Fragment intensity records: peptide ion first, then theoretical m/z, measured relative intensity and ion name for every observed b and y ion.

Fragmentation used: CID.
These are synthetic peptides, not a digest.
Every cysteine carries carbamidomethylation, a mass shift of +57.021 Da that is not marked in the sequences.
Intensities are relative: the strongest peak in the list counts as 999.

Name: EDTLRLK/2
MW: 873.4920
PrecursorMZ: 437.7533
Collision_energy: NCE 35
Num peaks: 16
147.113 112 y1
245.077 95 b2
260.197 109 y2
265.195 16 y4(2+)
308.158 9 b5(2+)
315.719 999 y5(2+)
346.124 28 b3
364.701 31 b6(2+)
373.232 348 y6(2+)
416.298 262 y3
459.209 6 b4
529.382 166 y4
615.310 91 b5
630.430 421 y5
728.394 278 b6
745.457 46 y6

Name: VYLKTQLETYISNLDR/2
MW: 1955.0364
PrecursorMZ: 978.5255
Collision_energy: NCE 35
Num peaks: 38
290.146 10 y2
376.223 88 b3
403.230 42 y3
488.279 7 b8(2+)
491.254 4 y8(2+)
504.318 77 b4
517.273 97 y4
538.803 6 b9(2+)
604.305 491 y5
605.366 277 b5
612.317 5 y10(2+)
620.335 4 b10(2+)
676.346 13 y11(2+)
717.389 335 y6
720.393 5 b12(2+)
726.870 9 y12(2+)
733.424 130 b6
777.414 11 b13(2+)
790.918 651 y13(2+)
846.508 255 b7
847.460 789 y14(2+)
880.452 330 y7
891.470 8 b15(2+)
928.991 156 y15(2+)
981.500 138 y8
1076.599 99 b9
1110.543 720 y9
1223.627 611 y10
1239.662 120 b10
1351.685 452 y11
1352.746 567 b11
1439.778 53 b12
1452.733 999 y12
1553.821 24 b13
1580.828 87 y13
1666.905 26 b14
1693.912 30 y14
1781.932 100 b15

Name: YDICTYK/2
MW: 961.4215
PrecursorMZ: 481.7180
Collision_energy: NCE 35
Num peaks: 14
147.113 15 y1
279.098 426 b2
286.131 3 y4(2+)
310.176 48 y2
342.673 39 y5(2+)
392.182 60 b3
400.186 3 y6(2+)
411.224 77 y3
552.212 30 b4
571.254 370 y4
653.260 11 b5
684.339 999 y5
799.365 246 y6
816.323 24 b6

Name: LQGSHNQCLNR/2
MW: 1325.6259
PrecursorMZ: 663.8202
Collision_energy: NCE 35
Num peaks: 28
242.150 73 b2
262.135 9 b5(2+)
289.162 102 y2
299.171 55 b3
319.156 26 b6(2+)
383.186 16 b7(2+)
386.203 33 b4
402.246 23 y3
402.693 16 y6(2+)
471.222 315 y7(2+)
514.738 104 y8(2+)
519.743 9 b9(2+)
523.262 189 b5
543.249 999 y9(2+)
562.277 282 y4
576.764 77 b10(2+)
607.278 552 y10(2+)
637.305 357 b6
690.335 246 y5
765.364 131 b7
804.378 559 y6
925.394 25 b8
941.437 298 y7
1028.469 95 y8
1038.479 75 b9
1085.490 520 y9
1152.521 46 b10
1213.549 21 y10

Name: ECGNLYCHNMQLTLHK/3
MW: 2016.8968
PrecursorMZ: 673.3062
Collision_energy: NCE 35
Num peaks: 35
199.132 6 y3(2+)
284.172 20 y2
290.081 26 b2
306.197 5 y5(2+)
347.102 8 b3
370.227 23 y6(2+)
397.256 28 y3
435.747 27 y7(2+)
461.145 14 b4
492.768 24 y8(2+)
498.303 107 y4
561.298 122 y9(2+)
574.229 23 b5
611.388 122 y5
640.236 40 b10(2+)
641.313 280 y10(2+)
704.266 20 b11(2+)
722.845 999 y11(2+)
737.292 14 b6
739.446 70 y6
760.808 8 b12(2+)
779.387 302 y12(2+)
811.331 3 b13(2+)
836.408 86 y13(2+)
864.919 233 y14(2+)
870.487 27 y7
897.323 12 b7
936.403 76 b15(2+)
984.530 10 y8
1034.382 2 b8
1121.588 7 y9
1279.465 1 b10
1407.524 1 b11
1444.682 1 y11
1520.608 2 b12

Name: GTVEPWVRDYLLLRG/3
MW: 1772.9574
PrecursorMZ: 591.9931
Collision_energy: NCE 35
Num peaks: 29
173.116 2 y3(2+)
232.140 4 y2
258.145 11 b3
286.200 8 y5(2+)
345.224 39 y3
387.187 69 b4
425.245 5 y7(2+)
458.309 83 y4
463.248 125 b8(2+)
484.240 15 b5
503.296 51 y8(2+)
552.830 33 y9(2+)
571.393 121 y5
602.293 31 b10(2+)
645.870 24 y10(2+)
658.835 97 b11(2+)
670.320 8 b6
694.396 999 y11(2+)
715.377 56 b12(2+)
734.456 18 y6
758.917 504 y12(2+)
769.388 28 b7
771.919 25 b13(2+)
808.451 420 y13(2+)
849.483 17 y7
925.489 3 b8
1040.516 3 b9
1104.652 1 y9
1203.579 2 b10

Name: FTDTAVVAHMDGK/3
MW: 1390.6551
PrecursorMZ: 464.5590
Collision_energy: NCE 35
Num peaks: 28
147.113 7 y1
160.084 1 y3(2+)
204.134 86 y2
249.123 119 b2
294.134 13 y5(2+)
319.161 5 y3
329.652 11 y6(2+)
364.150 20 b3
379.187 23 y7(2+)
428.721 55 y8(2+)
450.202 22 y4
464.239 2 y9(2+)
514.763 79 y10(2+)
536.235 16 b5
537.258 11 b10(2+)
572.277 999 y11(2+)
587.261 49 y5
594.771 86 b11(2+)
622.801 288 y12(2+)
623.282 288 b12(2+)
635.304 18 b6
658.298 29 y6
734.372 7 b7
757.366 20 y7
805.409 4 b8
856.435 3 y8
927.472 2 y9
942.468 6 b9

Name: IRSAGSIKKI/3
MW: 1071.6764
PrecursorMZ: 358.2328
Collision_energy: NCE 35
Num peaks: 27
132.102 12 y1
179.116 1 b3(2+)
194.650 1 y3(2+)
214.634 2 b4(2+)
243.145 5 b5(2+)
251.192 13 y4(2+)
260.197 11 y2
270.192 6 b2
286.661 7 b6(2+)
294.708 23 y5(2+)
323.218 13 y6(2+)
343.203 108 b7(2+)
357.224 1 b3
388.292 29 y3
402.253 6 y8(2+)
407.251 5 b8(2+)
428.262 14 b4
471.298 135 b9(2+)
480.303 999 y9(2+)
485.283 23 b5
501.376 14 y4
572.315 21 b6
588.408 5 y5
645.429 5 y6
685.399 18 b7
716.466 1 y7
813.494 20 b8

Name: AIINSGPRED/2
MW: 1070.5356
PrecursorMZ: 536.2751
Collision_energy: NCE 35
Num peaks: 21
185.128 178 b2
263.087 18 y2
287.135 2 y5(2+)
298.213 185 b3
387.672 34 y7(2+)
405.235 19 b8(2+)
412.255 101 b4
419.188 91 y3
444.215 753 y8(2+)
469.756 909 b9(2+)
499.287 198 b5
516.241 238 y4
556.309 66 b6
573.263 484 y5
653.362 18 b7
660.295 412 y6
774.338 999 y7
809.463 94 b8
887.422 500 y8
938.505 61 b9
1000.506 2 y9

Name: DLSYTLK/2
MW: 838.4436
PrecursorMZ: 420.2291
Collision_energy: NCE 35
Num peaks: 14
147.113 8 y1
229.118 286 b2
260.197 11 y2
262.658 1 y4(2+)
306.174 2 y5(2+)
316.150 33 b3
361.245 24 y3
362.716 13 y6(2+)
479.214 2 b4
524.308 94 y4
580.261 5 b5
611.340 999 y5
693.345 8 b6
724.424 2 y6

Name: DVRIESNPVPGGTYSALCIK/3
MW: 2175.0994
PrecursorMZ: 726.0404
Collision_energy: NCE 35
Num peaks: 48
215.103 8 b2
260.197 205 y2
267.159 37 y4(2+)
307.169 4 b5(2+)
346.194 58 y6(2+)
371.204 22 b3
407.706 94 b7(2+)
420.228 69 y3
456.233 572 b8(2+)
478.250 32 y8(2+)
484.288 67 b4
505.767 999 b9(2+)
506.760 170 y9(2+)
533.312 32 y4
535.271 32 y10(2+)
554.293 242 b10(2+)
582.804 42 b11(2+)
583.797 843 y11(2+)
604.349 76 y5
611.315 173 b12(2+)
613.330 155 b5
633.332 60 y12(2+)
661.839 128 b13(2+)
691.381 151 y6
700.362 95 b6
743.370 69 b14(2+)
782.395 60 y15(2+)
786.886 43 b15(2+)
814.405 525 b7
822.405 72 b16(2+)
846.917 55 y16(2+)
854.444 69 y7
878.947 201 b17(2+)
903.459 72 y17(2+)
911.458 140 b8
955.492 27 y8
981.509 34 y18(2+)
1010.527 707 b9
1012.513 101 y9
1015.504 236 b19(2+)
1031.043 8 y19(2+)
1069.535 16 y10
1107.579 188 b10
1164.601 22 b11
1166.587 850 y11
1221.622 4 b12
1265.656 3 y12
1322.670 14 b13